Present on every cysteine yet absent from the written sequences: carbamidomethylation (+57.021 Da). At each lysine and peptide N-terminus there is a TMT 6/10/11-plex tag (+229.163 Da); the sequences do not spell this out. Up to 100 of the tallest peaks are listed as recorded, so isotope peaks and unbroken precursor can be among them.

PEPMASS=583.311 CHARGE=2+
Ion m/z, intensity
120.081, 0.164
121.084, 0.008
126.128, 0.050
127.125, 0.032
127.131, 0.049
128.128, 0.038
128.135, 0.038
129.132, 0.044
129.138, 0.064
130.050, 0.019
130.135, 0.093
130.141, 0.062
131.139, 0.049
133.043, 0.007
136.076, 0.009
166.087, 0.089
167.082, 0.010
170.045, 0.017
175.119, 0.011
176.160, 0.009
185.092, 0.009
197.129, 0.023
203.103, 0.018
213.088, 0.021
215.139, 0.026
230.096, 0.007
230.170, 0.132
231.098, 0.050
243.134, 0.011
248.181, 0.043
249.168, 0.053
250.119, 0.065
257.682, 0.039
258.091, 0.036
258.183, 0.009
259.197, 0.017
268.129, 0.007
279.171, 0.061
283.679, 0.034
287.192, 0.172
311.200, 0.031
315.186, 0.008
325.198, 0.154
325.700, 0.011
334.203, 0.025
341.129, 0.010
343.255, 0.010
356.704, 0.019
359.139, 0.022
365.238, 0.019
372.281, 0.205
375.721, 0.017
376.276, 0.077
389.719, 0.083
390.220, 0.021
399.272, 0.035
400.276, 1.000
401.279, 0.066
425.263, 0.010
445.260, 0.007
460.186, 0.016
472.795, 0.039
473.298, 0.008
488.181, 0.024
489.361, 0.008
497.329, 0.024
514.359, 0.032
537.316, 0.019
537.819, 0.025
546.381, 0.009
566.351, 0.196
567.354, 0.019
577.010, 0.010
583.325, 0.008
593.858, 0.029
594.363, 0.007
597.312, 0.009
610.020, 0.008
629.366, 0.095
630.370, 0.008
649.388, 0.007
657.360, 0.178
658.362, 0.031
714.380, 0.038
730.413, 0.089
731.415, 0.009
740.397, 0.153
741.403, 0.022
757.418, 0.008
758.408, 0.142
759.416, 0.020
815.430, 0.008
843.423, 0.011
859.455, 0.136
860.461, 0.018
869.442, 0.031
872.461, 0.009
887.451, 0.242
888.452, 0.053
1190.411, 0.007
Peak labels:
- 166.087: y1 +F
- 279.171: y2 +L
- 287.192: b1 +G
- 400.276: b2 +L
- 497.329: b3 +P
- 657.360: b4 +C
- 758.408: b5 +T
- 887.451: b6 +E
- 740.397: b5-H2O
- 869.442: b6-H2O
- 259.197: a1
- 372.281: a2
- 629.366: a4
- 730.413: a5
- 859.455: a6
- 203.103: TE-CO internal
- 213.088: TE-H2O internal
- 215.139: EL-CO internal
- 230.096: PC-CO internal
- 231.098: TE internal
- 243.134: EL internal
- 258.091: PC internal
- 341.129: PCT-H2O internal
- 359.139: PCT internal
- 488.181: PCTE internal
- 120.081: imm(F)
- 133.043: imm(C(cam))
- 230.170: tag ion
- 126.128: reporter
- 127.125: reporter
- 127.131: reporter
- 128.128: reporter
- 128.135: reporter
- 129.132: reporter
- 129.138: reporter
- 130.135: reporter
- 130.141: reporter
- 131.139: reporter
- 121.084: imm(F) isotope
- 401.279: b2 isotope
- 630.370: a4 isotope
- 658.362: b4 isotope
- 731.415: a5 isotope
- 741.403: b5-H2O isotope
- 759.416: b5 isotope
- 860.461: a6 isotope
- 888.452: b6 isotope
Peptide: GLPCTELF (very high)
Formula: C50[13C]4H85N10[15N]O15S
Bonds covered: 7 of 7
Protein: Ladinin-1 (LAD1, O00515)
Position in protein: 425-432
Measured neutral mass: 1164.607 Da
Order not fixed by the main ion series: none

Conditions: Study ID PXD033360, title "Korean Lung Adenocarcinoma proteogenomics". This sample is of Homo sapiens origin. The sample: material: lung tissue; clinical group: never-smoker lung adenocarcinoma without EGFR or ALK alteration; extract: tryptic peptides, high-pH reversed-phase fraction, global proteome; fraction: 18. Digestion was done with trypsin. Precursors were fragmented using HCD; instrument: Q Exactive.